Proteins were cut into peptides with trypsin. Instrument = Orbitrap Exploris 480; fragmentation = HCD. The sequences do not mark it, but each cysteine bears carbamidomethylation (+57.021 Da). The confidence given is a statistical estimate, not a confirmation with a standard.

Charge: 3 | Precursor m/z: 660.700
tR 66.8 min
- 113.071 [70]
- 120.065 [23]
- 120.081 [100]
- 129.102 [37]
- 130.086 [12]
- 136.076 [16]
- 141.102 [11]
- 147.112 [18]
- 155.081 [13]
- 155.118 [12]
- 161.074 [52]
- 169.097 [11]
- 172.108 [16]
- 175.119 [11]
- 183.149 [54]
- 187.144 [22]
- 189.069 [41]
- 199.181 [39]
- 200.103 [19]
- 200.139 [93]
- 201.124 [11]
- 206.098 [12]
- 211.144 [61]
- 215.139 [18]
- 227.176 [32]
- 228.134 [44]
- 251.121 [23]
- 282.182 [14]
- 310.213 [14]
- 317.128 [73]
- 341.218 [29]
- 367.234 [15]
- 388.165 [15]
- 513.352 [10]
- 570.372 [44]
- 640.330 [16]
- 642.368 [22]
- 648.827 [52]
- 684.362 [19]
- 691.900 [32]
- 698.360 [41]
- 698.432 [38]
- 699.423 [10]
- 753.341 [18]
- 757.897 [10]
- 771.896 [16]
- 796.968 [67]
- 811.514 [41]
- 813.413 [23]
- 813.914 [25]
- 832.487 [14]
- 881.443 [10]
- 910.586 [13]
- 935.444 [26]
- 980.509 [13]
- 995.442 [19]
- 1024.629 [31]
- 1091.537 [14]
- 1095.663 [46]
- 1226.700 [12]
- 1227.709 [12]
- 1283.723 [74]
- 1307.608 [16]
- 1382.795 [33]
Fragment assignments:
147.112 y1+
513.352 y4+
570.372 y5+
698.432 y6+
811.514 y7+
910.586 y8+
1024.629 y9+
1095.663 y10+
1226.700 y11+
1283.723 y12+
642.368 y12++
1382.795 y13+
691.900 y13++
796.968 y15++
832.487 y16++
189.069 b2+
317.128 b3+
388.165 b4+
129.102 y1-H2O+
130.086 y1-NH3+
200.139 y3-NH3++
161.074 a2+
141.102 int. AP-CO
155.081 int. GP
169.097 int. AP
172.108 int. QA-CO
183.149 int. PL-CO
200.103 int. QA
211.144 int. PL
282.182 int. APL
310.213 int. PLV
341.218 int. VLQ
367.234 int. PLVG
1227.709 y11+ 13C
Matches:
1. GMQAPLVGMANVLQGPIRK | 99%
Formula: C86H150N26O23S2
Theoretical neutral mass: 1979.0809 Da
Share of listed intensity explained: 59%
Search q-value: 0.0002